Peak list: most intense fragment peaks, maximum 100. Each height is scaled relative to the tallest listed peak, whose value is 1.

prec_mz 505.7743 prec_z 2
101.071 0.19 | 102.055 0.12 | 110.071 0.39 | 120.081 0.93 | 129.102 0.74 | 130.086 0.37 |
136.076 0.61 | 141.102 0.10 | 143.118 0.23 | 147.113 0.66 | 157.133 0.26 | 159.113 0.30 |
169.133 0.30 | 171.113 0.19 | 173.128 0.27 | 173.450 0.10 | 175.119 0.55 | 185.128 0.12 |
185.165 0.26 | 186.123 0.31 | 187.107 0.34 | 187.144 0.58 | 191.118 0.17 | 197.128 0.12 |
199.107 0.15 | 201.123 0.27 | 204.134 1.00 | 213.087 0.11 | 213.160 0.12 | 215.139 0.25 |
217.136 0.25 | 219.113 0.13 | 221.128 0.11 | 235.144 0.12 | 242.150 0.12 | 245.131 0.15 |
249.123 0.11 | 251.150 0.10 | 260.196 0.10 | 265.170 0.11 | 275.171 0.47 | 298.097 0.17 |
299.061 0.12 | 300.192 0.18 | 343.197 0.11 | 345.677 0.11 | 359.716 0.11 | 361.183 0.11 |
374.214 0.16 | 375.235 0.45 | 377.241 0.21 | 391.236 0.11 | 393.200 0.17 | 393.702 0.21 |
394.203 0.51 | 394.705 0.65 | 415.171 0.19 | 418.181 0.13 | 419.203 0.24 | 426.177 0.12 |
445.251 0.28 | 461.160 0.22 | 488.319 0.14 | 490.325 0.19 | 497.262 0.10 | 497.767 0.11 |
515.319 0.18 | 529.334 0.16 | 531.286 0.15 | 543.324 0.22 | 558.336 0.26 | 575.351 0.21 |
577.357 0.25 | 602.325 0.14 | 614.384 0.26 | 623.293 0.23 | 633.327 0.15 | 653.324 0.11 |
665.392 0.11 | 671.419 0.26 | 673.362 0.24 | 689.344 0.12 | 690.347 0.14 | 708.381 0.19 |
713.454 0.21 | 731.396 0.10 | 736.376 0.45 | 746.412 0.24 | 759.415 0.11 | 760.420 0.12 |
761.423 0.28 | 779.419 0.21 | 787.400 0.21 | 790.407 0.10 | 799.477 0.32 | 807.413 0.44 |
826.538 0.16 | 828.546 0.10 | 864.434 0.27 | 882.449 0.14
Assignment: RFDFGLAGK
Posterior probability: 95%
Mods: none
Formula: C47H71N13O12
Calculated monoisotopic mass: 1009.5345 Da
Share of listed intensity explained: 31%
Cleavages seen: 5 of 8
Measured neutral mass: 1009.534 Da
Order not shown by the fragments: R1-D3, F4-G5
Peak labels: 204.13 y2, 120.08 immonium F, 129.10 y1-H2O, 147.11 y1, 275.17 y3, 736.38 b6, 807.41 b7, 130.09 y1-NH3, 187.11 y2-NH3, 186.12 y2-H2O, 864.43 b8, 419.20 b3, 623.29 b5, 779.42 a7, 708.38 a6, 690.35 y7-NH3, 242.15 int GLA, 497.77 prec-NH3++ 13C, 345.68 y7-NH3++, 497.26 prec-NH3++

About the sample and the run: Proteins were subjected to digestion with trypsin. MS2 spectra: HCD, acquired on Orbitrap Fusion.